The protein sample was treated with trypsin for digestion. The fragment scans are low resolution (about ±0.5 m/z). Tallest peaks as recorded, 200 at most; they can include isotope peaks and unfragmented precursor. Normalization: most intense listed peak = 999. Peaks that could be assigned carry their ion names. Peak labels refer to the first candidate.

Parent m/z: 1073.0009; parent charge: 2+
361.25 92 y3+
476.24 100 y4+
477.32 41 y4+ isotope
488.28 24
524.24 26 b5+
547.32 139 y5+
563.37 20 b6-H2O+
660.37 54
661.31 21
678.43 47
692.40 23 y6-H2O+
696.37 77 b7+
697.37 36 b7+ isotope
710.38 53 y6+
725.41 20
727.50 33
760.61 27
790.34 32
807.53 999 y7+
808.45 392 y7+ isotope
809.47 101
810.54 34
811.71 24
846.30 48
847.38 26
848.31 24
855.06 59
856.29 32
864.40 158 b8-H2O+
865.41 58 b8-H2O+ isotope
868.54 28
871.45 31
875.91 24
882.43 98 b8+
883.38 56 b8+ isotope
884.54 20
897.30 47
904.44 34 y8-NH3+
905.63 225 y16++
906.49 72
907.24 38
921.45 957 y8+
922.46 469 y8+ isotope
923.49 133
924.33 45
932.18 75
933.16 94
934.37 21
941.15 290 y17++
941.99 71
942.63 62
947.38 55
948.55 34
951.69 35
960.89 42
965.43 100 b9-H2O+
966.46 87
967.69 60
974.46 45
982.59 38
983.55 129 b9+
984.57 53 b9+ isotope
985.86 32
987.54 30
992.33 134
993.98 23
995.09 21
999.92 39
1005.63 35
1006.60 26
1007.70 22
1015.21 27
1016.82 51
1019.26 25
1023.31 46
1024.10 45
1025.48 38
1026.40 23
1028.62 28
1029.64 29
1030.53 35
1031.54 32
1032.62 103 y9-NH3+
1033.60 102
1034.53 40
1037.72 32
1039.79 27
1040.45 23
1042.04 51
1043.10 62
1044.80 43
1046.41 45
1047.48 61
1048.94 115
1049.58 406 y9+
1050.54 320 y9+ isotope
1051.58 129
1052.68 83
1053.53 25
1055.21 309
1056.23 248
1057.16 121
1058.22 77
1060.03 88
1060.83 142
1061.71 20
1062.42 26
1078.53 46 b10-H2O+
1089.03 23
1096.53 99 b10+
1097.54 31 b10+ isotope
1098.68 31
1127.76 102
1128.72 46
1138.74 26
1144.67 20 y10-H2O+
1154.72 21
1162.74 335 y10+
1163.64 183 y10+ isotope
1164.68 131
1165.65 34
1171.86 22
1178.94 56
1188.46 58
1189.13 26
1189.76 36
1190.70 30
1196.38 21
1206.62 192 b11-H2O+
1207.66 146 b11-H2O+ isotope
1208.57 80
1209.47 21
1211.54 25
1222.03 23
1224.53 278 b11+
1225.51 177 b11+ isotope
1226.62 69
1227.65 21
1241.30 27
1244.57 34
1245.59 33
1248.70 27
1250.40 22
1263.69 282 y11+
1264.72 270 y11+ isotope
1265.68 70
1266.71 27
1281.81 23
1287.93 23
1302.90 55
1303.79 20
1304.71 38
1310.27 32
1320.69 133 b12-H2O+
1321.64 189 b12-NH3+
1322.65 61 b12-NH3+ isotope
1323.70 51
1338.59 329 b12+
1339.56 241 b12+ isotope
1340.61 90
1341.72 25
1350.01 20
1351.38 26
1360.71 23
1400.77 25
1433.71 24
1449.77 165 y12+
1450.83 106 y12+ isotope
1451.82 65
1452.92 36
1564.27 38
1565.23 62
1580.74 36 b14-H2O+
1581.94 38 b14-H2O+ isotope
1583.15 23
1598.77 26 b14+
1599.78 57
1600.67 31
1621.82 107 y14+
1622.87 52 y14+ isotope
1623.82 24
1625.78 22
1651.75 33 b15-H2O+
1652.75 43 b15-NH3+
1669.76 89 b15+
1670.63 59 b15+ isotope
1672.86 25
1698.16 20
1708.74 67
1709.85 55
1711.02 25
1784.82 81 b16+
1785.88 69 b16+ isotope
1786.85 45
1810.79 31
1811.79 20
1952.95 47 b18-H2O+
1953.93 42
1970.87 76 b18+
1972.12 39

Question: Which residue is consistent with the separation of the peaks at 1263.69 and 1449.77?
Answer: It works out to 186.08, which fits tryptophan (W) (residue mass 186.08).

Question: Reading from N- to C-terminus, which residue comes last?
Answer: R (arginine).

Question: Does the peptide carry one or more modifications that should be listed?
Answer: No, there is none to report.

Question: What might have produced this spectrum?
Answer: TYATSGDWTLQNPYADSVR
Assignment confidence: 99%
Alternative assignments: none close